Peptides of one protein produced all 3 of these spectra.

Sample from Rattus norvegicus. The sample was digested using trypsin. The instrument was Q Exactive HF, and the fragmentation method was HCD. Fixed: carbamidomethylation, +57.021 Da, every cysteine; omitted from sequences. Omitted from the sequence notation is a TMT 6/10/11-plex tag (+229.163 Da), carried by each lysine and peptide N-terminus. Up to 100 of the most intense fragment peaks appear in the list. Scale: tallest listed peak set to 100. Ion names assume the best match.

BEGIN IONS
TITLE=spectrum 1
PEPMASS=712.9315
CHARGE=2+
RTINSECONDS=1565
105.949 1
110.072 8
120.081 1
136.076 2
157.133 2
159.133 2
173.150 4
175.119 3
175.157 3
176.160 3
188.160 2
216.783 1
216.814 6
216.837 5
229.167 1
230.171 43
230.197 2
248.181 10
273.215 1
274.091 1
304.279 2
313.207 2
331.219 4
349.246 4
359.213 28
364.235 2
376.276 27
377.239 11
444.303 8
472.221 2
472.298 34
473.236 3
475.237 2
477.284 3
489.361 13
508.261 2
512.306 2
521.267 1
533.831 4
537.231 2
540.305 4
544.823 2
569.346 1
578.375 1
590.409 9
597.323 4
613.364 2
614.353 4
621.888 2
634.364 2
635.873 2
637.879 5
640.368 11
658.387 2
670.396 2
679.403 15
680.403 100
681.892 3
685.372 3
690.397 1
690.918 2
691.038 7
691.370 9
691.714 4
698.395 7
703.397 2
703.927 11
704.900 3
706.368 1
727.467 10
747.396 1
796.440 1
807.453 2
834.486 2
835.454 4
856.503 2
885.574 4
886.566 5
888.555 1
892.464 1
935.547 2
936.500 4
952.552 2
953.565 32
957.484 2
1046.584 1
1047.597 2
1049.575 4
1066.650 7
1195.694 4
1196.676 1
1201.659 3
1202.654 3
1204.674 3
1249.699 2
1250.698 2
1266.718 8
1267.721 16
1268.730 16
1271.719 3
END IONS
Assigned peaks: {"230.171": "cleaved tag", "472.298": "b(2)", "953.565": "y(6)", "359.213": "b(1)", "376.276": "y(1)", "489.361": "y(2)", "703.927": "precursor-H2O²⁺", "727.467": "y(4)", "590.409": "y(3)", "110.072": "H immonium", "444.303": "a(2)", "1066.650": "y(7)", "698.395": "b(4)", "331.219": "a(1)", "835.454": "b(5)", "533.831": "y(7)²⁺", "1049.575": "b(7)", "936.500": "b(6)", "477.284": "y(6)²⁺", "856.503": "y(5)", "364.235": "y(4)²⁺", "670.396": "a(4)", "935.547": "y(6)-H2O", "807.453": "a(5)", "569.346": "b(3)"}
Proposed peptides:
1) ELPEHTLK [near certain, 99%]

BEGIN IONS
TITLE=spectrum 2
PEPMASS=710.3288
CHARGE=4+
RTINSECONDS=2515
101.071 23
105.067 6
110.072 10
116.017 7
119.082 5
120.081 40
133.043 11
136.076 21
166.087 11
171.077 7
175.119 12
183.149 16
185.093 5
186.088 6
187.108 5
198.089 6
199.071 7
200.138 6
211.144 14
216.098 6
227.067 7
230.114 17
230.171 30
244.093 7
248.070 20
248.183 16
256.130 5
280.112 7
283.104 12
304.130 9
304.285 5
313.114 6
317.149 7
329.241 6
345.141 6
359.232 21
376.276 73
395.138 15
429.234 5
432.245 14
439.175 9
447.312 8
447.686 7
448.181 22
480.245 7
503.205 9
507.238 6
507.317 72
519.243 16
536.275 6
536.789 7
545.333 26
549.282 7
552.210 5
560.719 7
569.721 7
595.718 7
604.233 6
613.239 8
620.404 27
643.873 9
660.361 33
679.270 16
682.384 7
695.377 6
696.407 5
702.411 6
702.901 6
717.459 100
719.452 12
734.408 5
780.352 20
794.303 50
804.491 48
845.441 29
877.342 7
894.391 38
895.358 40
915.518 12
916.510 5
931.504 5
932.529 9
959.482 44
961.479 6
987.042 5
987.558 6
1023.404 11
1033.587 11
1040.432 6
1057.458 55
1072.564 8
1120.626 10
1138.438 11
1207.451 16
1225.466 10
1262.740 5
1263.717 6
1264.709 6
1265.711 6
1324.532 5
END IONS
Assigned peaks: {"717.459": "y(4)", "376.276": "y(1)", "507.317": "y(2)", "794.303": "b(4)", "804.491": "y(5)", "895.358": "b(5)", "120.081": "F immonium", "230.171": "cleaved tag", "620.404": "y(3)", "101.071": "Q immonium", "359.232": "y(4)²⁺", "248.070": "internal-SC", "230.114": "internal-TQ", "519.243": "b(2)", "183.149": "internal-PL-CO", "679.270": "b(3)", "1207.451": "b(8)-H2O", "395.138": "internal-SCF", "211.144": "internal-PL", "915.518": "y(6)-NH3", "1138.438": "b(7)", "133.043": "C(cam) immonium", "1023.404": "b(6)", "1033.587": "y(7)", "1120.626": "y(8)", "1225.466": "b(8)", "932.529": "y(6)", "877.342": "b(5)-H2O", "244.093": "internal-QD", "317.149": "internal-STQ", "216.098": "internal-QS", "198.089": "internal-QS-H2O", "345.141": "internal-DTQ", "1324.532": "b(9)", "185.093": "internal-SP", "187.108": "internal-SV"}
Proposed peptides:
1) ECCDTQDSVSCFSTQSPLMK [near certain, 99%]
Another precursor seems to contribute: MALDGQNIYNACCTLR/3 at m/z 710.34, with y(1) 175.119, b(3) 545.333, y(4) 549.282, b(4) 660.361, y(6) 780.352, b(6) 845.441, y(7) 894.391, b(7) 959.482, y(8) 1057.458, b(8) 1072.564

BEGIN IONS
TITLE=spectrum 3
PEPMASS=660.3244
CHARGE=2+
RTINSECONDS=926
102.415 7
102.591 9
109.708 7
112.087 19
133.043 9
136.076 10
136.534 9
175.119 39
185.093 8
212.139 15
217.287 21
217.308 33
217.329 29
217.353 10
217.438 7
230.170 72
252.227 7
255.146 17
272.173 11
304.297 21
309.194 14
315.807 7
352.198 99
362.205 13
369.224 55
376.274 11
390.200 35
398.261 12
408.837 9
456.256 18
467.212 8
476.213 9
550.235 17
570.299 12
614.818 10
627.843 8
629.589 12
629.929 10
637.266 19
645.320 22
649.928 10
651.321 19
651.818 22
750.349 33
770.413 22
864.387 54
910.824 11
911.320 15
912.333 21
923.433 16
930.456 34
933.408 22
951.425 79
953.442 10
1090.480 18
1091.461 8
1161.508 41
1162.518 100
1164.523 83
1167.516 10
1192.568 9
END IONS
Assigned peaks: {"352.198": "y(3)-NH3", "951.425": "b(6)", "230.170": "cleaved tag", "369.224": "y(3)", "864.387": "b(5)", "175.119": "y(1)", "390.200": "b(1)", "930.456": "y(8)", "750.349": "b(4)", "651.818": "precursor-NH3²⁺", "770.413": "y(7)", "933.408": "b(6)-H2O", "112.087": "R-NH3 immonium", "637.266": "b(3)", "651.321": "precursor-H2O²⁺", "456.256": "y(4)", "550.235": "b(2)", "255.146": "y(2)-NH3", "923.433": "a(6)", "362.205": "a(1)", "570.299": "y(5)", "272.173": "y(2)", "133.043": "C(cam) immonium", "185.093": "internal-SP"}
Proposed peptides:
1) CCSINSPPR [near certain, 99%]

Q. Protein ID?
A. Vitamin D-binding protein (Gc, P04276).

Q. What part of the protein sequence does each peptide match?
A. ELPEHTLK (277-284), ECCDTQDSVSCFSTQSPLMK (374-393), CCSINSPPR (452-460).

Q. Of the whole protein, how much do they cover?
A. 8% (37 of 476 residues).